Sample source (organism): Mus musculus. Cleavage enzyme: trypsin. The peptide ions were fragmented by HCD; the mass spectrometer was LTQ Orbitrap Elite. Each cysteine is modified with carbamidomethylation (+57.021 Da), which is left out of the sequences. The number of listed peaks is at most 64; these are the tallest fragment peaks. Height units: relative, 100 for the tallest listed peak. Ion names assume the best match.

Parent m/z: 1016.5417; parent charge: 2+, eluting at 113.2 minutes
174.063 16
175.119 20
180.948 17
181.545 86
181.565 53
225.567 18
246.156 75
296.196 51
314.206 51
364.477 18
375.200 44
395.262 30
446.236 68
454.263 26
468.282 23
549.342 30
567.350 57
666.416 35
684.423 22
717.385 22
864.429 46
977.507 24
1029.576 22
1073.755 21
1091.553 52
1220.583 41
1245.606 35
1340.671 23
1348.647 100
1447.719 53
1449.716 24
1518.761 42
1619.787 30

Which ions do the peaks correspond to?
175.12 y(1), 246.16 y(2), 375.20 y(3), 446.24 y(4), 717.39 y(7), 864.43 y(8), 977.51 y(9), 1091.55 y(10), 1220.58 y(11), 1348.65 y(12), 1447.72 y(13), 1518.76 y(14), 1619.79 y(15), 314.21 b(3), 684.42 b(7), 296.20 b(3)-18, 395.26 b(4)-18, 567.35 b(6)-18, 666.42 b(7)-18

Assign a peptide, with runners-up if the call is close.
VLTVTAVQENLM(ox)SALAEAR, very strong, 99%